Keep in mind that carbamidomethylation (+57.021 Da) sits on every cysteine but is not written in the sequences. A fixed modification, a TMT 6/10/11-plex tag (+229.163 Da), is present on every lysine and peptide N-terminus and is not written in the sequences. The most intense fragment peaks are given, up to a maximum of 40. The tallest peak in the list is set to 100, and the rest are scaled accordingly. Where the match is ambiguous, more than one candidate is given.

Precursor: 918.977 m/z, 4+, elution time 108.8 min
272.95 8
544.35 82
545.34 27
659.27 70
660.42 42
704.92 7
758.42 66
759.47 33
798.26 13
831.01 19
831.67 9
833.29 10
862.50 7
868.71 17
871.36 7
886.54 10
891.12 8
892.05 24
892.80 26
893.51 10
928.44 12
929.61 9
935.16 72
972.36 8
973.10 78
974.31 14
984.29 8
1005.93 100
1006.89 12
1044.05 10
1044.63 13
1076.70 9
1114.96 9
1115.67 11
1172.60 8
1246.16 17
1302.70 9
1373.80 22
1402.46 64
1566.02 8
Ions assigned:
ion	m/z
y3	544.35
y4	659.27
y5	758.42
y5 13C	759.47
y3 13C	545.34
b3	798.26
y7	928.44
b11++	833.29
y7 13C	929.61
b16++	1114.96
y3++	272.95
b8++	704.92
y6	871.36
Peptide: NKPFNEGYNAAN[+0.9840]GEYVDM[+15.9949]LAAGIVDPAK
Match probability: 40%
Alternative assignments: N[+0.9840]KPFNEGYNAANGEYVDM[+15.9949]LAAGIVDPAK (confidence 30%); NKPFNEGYN[+0.9840]AANGEYVDM[+15.9949]LAAGIVDPAK (confidence 10%); NKPFN[+0.9840]EGYNAANGEYVDM[+15.9949]LAAGIVDPAK (confidence 5%)

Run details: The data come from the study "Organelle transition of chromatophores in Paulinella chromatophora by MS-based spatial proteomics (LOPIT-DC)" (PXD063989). In terms of species, the sample is from Paulinella chromatophora. Experimental condition: material: cells; channels: 10 differential centrifugation fractions plus whole cell lysate. Digested with trypsin. Acquisition: CID on Orbitrap Fusion Lumos. Expect fragment mass errors of up to 0.5 m/z.